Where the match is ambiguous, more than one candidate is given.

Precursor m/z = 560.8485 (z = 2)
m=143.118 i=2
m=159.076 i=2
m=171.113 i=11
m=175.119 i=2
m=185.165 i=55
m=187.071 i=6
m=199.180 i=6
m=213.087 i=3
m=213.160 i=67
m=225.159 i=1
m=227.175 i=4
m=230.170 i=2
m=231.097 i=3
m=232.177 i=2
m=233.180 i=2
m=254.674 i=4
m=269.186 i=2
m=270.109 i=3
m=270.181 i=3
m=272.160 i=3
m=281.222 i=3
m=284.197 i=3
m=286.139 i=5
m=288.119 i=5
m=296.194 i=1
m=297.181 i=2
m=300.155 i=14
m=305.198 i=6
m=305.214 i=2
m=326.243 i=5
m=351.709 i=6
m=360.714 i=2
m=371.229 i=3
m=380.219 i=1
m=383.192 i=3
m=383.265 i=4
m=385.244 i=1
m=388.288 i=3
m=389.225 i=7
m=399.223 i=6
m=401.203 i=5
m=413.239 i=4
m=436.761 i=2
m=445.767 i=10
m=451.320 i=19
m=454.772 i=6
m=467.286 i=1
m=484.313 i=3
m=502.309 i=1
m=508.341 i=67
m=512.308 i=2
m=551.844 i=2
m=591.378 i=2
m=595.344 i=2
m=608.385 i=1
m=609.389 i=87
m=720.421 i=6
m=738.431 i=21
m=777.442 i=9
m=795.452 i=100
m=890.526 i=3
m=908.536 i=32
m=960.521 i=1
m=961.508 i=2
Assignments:
- 451.32: y1
- 508.34: y2
- 609.39: y3
- 738.43: y4
- 795.45: y5
- 908.54: y6
- 454.77: y6++
- 213.16: b2
- 326.24: b3
- 383.27: b4
- 512.31: b5
- 591.38: y3-H2O
- 720.42: y4-H2O
- 360.71: y4-H2O++
- 777.44: y5-H2O
- 389.23: y5-H2O++
- 890.53: y6-H2O
- 445.77: y6-H2O++
- 502.31: y7-H2O++
- 595.34: b6-H2O
- 185.17: a2
- 484.31: a5
- 551.84: precursor-H2O++
- 143.12: LG-CO internal
- 159.08: TG internal
- 171.11: LG internal
- 187.07: GE internal
- 199.18: LL-CO internal
- 213.09: ET-H2O internal
- 227.18: LL internal
- 231.10: ET internal
- 270.11: GET-H2O internal
- 284.20: LLG internal
- 288.12: GET internal
- 300.16: LGE internal
- 401.20: LGET internal
- 413.24: LLGE internal
- 305.21: cleaved tag
First choice: VLLGETGK[TMTpro]
How sure: secure
Precursor error: +0.0 ppm
Intensity explained: 90%
Backbone bonds with an ion: 6 of 7
Protein: Small ribosomal subunit protein uS17 (Rps11, P62281)
Protein's organism: Mus musculus

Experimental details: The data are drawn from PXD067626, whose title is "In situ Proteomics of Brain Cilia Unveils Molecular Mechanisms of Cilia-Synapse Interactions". The specimen is from Mus musculus. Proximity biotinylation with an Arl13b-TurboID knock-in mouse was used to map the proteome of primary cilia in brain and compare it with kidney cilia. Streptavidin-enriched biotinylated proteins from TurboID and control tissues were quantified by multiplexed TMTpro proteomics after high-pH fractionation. Conditions of this sample: extract: streptavidin-enriched biotinylated proteins; fraction: fraction 4. The protease here was trypsin. MS2 fragmentation method: HCD.